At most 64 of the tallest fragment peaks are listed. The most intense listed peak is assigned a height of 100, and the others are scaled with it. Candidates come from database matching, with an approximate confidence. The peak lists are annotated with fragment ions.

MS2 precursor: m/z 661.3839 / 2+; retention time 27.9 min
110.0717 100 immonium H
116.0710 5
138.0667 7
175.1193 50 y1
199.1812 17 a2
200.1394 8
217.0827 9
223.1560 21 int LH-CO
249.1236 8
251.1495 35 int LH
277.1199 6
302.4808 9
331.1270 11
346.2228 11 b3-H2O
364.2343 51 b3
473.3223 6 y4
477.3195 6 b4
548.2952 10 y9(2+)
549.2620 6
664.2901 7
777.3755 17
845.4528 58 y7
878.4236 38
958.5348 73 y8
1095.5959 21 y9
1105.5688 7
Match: LLHLENELGKR
Est. probability: 99%
Modifications: none
Formula: C58H100N18O17
Calculated monoisotopic mass: 1320.7514 Da
Intensity explained: 77%
Stretches of unproven order: E5-E7, L8-K10
Probably co-isolated: SENLTIDDSATR, charge 2, m/z 661.31; its peaks: b2 217.08, b3 331.13, y5 549.26, y6 664.29, y7 777.38, y8 878.42

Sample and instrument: The biological material was derived from Microbacterium sp. Sample details: strain: HG3. Proteins were subjected to digestion with trypsin. The data come from Q Exactive HF.